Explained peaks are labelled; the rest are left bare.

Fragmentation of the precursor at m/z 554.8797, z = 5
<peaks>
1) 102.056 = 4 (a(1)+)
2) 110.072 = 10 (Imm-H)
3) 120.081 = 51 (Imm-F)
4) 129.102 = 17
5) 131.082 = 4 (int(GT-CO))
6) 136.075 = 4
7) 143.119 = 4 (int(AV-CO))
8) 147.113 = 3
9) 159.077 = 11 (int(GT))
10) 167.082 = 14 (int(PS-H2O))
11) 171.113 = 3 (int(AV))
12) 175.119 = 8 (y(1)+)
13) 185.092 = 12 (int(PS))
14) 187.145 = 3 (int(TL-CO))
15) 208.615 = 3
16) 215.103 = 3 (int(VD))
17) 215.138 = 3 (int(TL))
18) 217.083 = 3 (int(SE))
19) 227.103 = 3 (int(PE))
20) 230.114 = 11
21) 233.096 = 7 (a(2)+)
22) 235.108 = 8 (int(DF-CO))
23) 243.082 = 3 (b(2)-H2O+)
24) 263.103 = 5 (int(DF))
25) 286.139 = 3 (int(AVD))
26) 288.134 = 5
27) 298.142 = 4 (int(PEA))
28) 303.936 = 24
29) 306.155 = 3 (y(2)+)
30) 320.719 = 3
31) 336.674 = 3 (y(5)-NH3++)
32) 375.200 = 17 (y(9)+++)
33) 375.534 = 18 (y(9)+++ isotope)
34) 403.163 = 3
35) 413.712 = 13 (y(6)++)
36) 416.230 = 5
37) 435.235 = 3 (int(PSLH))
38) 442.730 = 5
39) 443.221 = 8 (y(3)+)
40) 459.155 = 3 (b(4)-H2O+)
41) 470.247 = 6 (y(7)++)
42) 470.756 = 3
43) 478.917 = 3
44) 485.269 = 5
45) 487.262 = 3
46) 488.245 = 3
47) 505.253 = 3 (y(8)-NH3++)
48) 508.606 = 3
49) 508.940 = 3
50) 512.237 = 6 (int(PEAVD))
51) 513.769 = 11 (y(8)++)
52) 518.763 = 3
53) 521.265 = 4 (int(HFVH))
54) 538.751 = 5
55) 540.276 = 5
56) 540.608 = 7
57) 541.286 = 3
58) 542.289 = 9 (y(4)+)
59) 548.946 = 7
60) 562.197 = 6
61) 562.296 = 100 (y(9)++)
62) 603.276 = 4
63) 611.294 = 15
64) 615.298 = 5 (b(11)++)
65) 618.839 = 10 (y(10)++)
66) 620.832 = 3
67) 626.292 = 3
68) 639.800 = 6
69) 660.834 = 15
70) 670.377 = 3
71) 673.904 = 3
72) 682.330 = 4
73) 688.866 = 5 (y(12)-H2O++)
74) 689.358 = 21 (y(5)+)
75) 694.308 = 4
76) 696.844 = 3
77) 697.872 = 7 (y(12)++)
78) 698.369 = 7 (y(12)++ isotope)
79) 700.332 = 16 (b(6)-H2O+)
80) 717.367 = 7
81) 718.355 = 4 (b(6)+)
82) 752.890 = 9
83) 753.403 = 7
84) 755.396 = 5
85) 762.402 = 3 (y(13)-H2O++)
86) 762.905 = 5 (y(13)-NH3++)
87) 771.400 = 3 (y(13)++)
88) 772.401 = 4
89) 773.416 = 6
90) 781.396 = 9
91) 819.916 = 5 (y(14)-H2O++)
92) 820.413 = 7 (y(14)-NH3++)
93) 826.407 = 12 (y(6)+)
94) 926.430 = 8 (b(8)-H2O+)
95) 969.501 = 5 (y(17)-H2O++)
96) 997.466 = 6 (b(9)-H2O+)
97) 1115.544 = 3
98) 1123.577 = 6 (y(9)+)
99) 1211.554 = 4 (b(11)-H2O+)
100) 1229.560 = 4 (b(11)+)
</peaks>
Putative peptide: EMSEKLPEAVDFGTLPSLHFVHMR (high)
Elemental formula: C124H192N32O36S2
Matched intensity: 67%
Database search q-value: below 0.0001
Source protein: G-rich sequence factor 1 (Grsf1, Q8C5Q4)
Taxon: Mus musculus
Order not fixed by the main ion series: E1-L6, P7-D11, G13-T14

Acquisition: The sample was taken from Mus musculus. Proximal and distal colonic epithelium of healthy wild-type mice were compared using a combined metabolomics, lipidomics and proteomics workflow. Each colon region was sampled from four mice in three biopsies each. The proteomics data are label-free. Experimental condition: genotype: wild type; health: healthy. The digesting enzyme was trypsin. Measured on Q Exactive HF-X (HCD).